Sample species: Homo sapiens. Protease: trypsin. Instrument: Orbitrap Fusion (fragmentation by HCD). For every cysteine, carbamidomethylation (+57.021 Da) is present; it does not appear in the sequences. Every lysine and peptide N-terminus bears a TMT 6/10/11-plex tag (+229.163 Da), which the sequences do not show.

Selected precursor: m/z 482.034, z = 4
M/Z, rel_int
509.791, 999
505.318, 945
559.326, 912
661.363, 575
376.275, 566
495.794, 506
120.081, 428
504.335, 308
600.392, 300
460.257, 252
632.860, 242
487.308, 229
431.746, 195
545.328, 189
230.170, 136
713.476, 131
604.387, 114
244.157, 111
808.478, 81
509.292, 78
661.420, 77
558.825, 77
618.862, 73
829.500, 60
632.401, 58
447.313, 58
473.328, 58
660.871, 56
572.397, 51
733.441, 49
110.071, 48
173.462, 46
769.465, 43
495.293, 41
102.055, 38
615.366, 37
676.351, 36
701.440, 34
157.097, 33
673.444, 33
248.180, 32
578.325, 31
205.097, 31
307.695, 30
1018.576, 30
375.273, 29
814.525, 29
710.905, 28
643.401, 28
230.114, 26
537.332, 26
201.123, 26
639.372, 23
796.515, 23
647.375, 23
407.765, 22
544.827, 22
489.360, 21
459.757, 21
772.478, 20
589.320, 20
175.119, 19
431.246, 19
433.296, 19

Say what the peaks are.
376.275 (y1 +K), 505.318 (y2 +E), 604.387 (y3 +V), 808.478 (y5 +FG), 431.746 (b3++ +CKD), 460.257 (b4++ +G), 1018.576 (b5 +V), 509.791 (b5++), 559.326 (b6++ +V), 632.860 (b7++ +F), 710.905 (b9++ +GV), 487.308 (y2-H2O), 244.157 (y2-H2O++), 643.401 (y4-H2O), 495.293 (y7-NH3++), 157.097 (internal-GV), 205.097 (internal-FG), 102.055 (imm E), 120.081 (imm F), 230.170 (cleaved tag)

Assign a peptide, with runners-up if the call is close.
{"CKDGVVFGVEK": "99%"}
Likely interfering peptide: VTGIITQGAK/3 at m/z 482.64, with 447.313 (y2), 504.335 (y3), 600.392 (b4), 713.476 (b5), 733.441 (y5), 814.525 (b6)